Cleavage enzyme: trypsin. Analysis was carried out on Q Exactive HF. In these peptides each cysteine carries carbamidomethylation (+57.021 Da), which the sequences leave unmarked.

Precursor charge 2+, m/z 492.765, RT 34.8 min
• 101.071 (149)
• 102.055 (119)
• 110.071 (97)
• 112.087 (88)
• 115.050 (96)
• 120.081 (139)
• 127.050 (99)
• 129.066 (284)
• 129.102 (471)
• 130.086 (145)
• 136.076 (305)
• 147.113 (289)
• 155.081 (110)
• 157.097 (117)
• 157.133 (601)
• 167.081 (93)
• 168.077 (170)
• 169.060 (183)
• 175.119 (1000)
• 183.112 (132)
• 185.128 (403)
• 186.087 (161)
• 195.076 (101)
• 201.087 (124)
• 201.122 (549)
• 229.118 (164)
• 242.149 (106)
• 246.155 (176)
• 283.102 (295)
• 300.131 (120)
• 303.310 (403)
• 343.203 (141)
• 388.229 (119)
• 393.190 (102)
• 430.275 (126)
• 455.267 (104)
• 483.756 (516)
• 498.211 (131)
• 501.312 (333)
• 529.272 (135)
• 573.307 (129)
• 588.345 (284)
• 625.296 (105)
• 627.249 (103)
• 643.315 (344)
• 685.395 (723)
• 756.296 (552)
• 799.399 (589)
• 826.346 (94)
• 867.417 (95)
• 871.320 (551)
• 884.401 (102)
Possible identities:
1. QGNPSAAIAR [confident]
Chemical formula: C40H69N15O14 | Bonds covered: 7 of 9 | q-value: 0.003 | Order not shown by the fragments: Q1-G2, A7-I8
Peak labels: 175.119 y1, 246.155 y2, 430.275 y4, 501.312 y5, 588.345 y6, 685.395 y7, 343.203 y7(2+), 186.087 b2, 300.131 b3, 168.077 b2-H2O, 169.060 b2-NH3, 283.102 b3-NH3, 101.071 a1, 483.756 precursor-H2O(2+), 112.087 immonium R-NH3